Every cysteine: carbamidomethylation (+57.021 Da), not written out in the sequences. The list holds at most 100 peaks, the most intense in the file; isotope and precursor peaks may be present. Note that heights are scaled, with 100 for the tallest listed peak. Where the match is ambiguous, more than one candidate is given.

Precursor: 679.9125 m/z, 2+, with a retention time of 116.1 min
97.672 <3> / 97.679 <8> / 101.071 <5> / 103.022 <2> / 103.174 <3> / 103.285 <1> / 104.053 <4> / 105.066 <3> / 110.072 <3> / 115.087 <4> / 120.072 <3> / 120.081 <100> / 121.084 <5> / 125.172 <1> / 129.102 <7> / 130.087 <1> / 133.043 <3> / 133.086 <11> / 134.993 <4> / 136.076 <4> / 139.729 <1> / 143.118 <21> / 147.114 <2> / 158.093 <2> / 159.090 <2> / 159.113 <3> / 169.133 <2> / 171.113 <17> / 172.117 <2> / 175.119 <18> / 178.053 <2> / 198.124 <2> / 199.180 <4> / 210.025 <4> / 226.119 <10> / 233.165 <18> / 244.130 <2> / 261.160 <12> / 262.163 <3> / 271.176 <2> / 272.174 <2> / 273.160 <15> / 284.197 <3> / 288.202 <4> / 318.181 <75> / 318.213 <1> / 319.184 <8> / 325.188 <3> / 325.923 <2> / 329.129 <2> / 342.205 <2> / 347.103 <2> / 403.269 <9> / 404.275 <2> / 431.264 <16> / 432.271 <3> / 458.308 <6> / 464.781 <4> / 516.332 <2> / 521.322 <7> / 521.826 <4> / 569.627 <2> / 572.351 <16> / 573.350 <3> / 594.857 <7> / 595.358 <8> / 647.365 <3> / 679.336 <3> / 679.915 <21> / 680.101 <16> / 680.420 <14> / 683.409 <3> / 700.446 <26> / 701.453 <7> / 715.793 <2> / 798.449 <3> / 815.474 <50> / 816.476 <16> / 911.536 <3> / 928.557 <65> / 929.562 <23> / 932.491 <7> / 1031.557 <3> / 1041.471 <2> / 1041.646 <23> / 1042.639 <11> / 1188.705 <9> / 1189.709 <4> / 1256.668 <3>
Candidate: GLFIIDKNGILR
Certainty: very strong, 99%
PTMs: none; Calculated mass: 1357.8082 Da; Matched intensity: 78%; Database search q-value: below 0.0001; Organism: Leishmania tarentolae; Measured neutral mass: 1357.810 Da; Order not fixed by the main ion series: G1-L2, G9-I10
Annotated peaks:
175.119  y(1)
288.202  y(2)
458.308  y(4)
572.351  y(5)
700.446  y(6)
815.474  y(7)
928.557  y(8)
464.781  y(8)++
1041.646  y(9)
521.322  y(9)++
1188.705  y(10)
594.857  y(10)++
171.113  b(2)
318.181  b(3)
431.264  b(4)
158.093  y(1)-NH3
271.176  y(2)-NH3
798.449  y(7)-NH3
911.536  y(8)-NH3
143.118  a(2)
403.269  a(4)
679.915  parent++
233.165  internal-LF-CO
244.130  internal-DK
261.160  internal-LF
284.197  internal-GIL
342.205  internal-IID
120.081  Imm-F
121.084  Imm-F M+1
172.117  b(2) M+1
262.163  internal-LF M+1
319.184  b(3) M+1
404.275  a(4) M+1
432.271  b(4) M+1
521.826  y(9)++ M+1
573.350  y(5) M+1
595.358  y(10)++ M+1
680.420  parent++ M+1
701.453  y(6) M+1
816.476  y(7) M+1
929.562  y(8) M+1
1189.709  y(10) M+1

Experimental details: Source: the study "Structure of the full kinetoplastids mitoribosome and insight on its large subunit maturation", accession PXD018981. The study covers Leishmania tarentolae and Trypanosoma cruzi cruzi. The proteins had been digested by trypsin. Acquired on Q Exactive with HCD.